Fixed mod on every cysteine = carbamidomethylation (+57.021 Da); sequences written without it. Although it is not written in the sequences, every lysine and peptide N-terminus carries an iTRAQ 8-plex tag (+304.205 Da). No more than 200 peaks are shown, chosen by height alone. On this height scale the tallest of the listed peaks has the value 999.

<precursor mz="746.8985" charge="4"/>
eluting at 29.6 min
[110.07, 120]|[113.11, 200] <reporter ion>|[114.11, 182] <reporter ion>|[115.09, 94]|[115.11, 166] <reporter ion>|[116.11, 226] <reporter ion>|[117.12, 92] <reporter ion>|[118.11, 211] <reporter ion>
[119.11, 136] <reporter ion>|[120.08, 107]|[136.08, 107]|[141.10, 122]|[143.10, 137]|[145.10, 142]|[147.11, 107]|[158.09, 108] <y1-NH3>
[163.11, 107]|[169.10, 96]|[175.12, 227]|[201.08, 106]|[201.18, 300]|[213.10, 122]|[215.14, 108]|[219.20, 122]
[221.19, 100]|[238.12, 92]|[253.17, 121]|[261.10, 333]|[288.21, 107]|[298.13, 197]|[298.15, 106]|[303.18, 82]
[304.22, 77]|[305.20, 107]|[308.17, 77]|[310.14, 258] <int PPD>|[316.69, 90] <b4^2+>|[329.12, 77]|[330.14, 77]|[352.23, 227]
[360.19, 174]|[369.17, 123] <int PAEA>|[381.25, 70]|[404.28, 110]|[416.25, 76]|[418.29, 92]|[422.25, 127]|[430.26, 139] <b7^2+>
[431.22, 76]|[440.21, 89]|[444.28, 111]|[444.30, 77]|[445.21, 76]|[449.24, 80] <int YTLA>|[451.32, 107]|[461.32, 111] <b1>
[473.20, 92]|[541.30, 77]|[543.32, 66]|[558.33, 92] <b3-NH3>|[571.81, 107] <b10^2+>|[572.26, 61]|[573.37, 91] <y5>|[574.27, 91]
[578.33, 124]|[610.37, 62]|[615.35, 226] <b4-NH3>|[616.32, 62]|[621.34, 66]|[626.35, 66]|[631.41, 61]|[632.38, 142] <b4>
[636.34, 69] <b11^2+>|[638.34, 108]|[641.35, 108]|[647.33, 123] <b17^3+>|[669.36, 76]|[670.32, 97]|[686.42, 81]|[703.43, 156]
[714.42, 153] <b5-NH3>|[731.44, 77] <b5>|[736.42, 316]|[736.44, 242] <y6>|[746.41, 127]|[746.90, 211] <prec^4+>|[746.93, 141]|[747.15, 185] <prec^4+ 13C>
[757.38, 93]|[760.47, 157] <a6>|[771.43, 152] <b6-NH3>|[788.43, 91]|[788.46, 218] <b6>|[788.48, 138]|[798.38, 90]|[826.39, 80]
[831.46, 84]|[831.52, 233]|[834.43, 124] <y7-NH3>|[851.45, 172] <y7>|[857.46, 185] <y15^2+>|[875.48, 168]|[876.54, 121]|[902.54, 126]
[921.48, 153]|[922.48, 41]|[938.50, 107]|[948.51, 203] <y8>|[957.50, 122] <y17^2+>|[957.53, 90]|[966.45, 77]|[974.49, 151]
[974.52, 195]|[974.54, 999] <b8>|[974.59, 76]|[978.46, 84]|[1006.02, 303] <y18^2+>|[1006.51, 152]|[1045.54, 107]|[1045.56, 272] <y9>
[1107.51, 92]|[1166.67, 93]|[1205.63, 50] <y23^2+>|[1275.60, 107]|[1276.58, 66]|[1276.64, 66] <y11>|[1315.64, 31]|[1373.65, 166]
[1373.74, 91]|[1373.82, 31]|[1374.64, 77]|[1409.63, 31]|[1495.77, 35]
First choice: RGGGVGADPAEALRPACPPDYTLALR [0.99]
Mods: only the fixed ones; Molecular formula: C122[13C]7H210N39[15N]O39S; Backbone bonds with an ion: 16 of 25; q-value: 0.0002; Order taken from the database: A12-P15, A16-C17, T22-R26

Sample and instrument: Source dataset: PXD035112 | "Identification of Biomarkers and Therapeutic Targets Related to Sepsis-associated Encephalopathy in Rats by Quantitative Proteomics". Source species: Rattus norvegicus. Experimental condition: strain: Sprague-Dawley; material: whole brain tissue; time: 24 h after surgery; mixed groups: cecal ligation and puncture sepsis and sham surgery. Digestion was done with trypsin. Measurements were performed with TripleTOF 5600 as the instrument.